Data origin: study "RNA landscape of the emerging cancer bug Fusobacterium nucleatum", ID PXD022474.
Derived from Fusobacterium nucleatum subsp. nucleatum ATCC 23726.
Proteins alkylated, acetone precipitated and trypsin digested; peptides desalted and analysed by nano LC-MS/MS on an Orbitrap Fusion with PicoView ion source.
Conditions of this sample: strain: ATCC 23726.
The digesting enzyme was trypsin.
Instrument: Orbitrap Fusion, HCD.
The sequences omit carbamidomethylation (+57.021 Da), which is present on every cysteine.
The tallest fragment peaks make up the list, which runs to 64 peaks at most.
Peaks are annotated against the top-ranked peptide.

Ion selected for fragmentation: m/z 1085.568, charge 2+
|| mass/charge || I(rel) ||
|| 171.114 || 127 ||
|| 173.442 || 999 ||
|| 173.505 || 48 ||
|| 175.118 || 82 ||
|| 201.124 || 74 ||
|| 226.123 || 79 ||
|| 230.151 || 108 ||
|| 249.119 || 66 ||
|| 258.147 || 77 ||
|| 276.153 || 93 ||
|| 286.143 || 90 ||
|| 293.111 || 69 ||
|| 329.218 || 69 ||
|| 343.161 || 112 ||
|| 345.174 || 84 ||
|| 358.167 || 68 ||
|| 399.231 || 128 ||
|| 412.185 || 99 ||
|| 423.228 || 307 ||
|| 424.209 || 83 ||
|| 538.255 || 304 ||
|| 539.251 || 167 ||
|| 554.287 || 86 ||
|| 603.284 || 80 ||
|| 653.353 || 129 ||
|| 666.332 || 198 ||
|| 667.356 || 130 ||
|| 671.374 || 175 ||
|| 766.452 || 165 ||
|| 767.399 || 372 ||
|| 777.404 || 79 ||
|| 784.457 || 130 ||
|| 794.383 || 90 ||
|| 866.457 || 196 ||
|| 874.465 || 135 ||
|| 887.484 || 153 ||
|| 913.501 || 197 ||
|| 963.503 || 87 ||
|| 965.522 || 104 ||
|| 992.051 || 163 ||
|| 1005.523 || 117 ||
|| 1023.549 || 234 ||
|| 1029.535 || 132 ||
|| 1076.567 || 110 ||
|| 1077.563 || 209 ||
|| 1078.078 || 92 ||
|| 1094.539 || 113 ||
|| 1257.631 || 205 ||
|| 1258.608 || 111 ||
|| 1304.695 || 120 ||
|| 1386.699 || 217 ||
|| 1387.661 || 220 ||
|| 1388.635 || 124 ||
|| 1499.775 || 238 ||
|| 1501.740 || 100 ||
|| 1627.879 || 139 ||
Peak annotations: [(276.153, "y2 +EK"), (423.228, "y3 +F"), (538.255, "y4 +D"), (767.399, "y6 +TK"), (866.457, "y7 +V"), (965.522, "y8 +V"), (1257.631, "y10 +YE"), (1386.699, "y11 +E"), (1499.775, "y12 +L"), (1627.879, "y13 +K"), (171.114, "b2 +IG"), (399.231, "b4 +ID"), (671.374, "b7 +GSK"), (784.457, "b8 +L"), (913.501, "b9 +E"), (1076.567, "b10 +Y"), (1304.695, "b12 +EV"), (874.465, "b16^2+"), (258.147, "y2-18"), (1077.563, "y9-17"), (653.353, "b7-18"), (766.452, "b8-18"), (201.124, "internal VT"), (230.151, "internal TK"), (286.143, "internal GID"), (329.218, "internal SKL"), (343.161, "internal GIDG")]
Ranking:
* IGIDGSKLEYEVVTKDFEK | high
Elemental formula: C98H156N22O33 | Monoisotopic mass: 2169.1205 Da | Organism: Fusobacterium nucleatum | Observed mass: 2169.121 Da | Order taken from the database: I1-G2, I3-D4, G5-S6, T14-K15, E18-K19